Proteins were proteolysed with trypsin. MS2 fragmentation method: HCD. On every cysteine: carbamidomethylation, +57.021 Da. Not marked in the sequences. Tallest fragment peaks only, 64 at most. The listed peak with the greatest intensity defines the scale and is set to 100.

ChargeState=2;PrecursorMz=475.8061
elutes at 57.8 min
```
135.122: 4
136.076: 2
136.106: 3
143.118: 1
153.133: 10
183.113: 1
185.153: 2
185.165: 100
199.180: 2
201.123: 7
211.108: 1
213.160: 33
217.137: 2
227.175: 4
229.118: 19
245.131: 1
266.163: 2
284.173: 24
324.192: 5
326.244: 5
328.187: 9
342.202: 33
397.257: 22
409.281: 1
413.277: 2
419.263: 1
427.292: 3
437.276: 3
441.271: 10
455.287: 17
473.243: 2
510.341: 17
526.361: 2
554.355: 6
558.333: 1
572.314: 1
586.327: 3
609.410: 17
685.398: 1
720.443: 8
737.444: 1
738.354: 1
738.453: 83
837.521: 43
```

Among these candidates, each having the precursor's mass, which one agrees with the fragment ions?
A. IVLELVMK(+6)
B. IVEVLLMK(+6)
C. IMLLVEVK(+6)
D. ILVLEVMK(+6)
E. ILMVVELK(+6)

The answer is B. Looking at matched b and y ions, we get 8 for A, 12 for B, 4 for C, 6 for D and 5 for E.

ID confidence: 0.99
Fragment ions: 153.133 (y1+), 284.173 (y2+), 397.257 (y3+), 510.341 (y4+), 609.410 (y5+), 738.453 (y6+), 837.521 (y7+), 419.263 (y7++), 213.160 (b2+), 342.202 (b3+), 441.271 (b4+), 554.355 (b5+), 135.122 (y1-H2O+), 136.106 (y1-NH3+), 266.163 (y2-H2O+), 720.443 (y6-H2O+), 324.192 (b3-H2O+), 185.165 (a2+), 413.277 (a4+), 526.361 (a5+), 199.180 (int(LL-CO)), 201.123 (int(VE-CO)), 211.108 (int(VE-H2O)), 217.137 (int(LM-CO)), 227.175 (int(LL)), 229.118 (int(VE)), 245.131 (int(LM)), 326.244 (int(VLL)), 328.187 (int(VEV)), 455.287 (int(EVLL))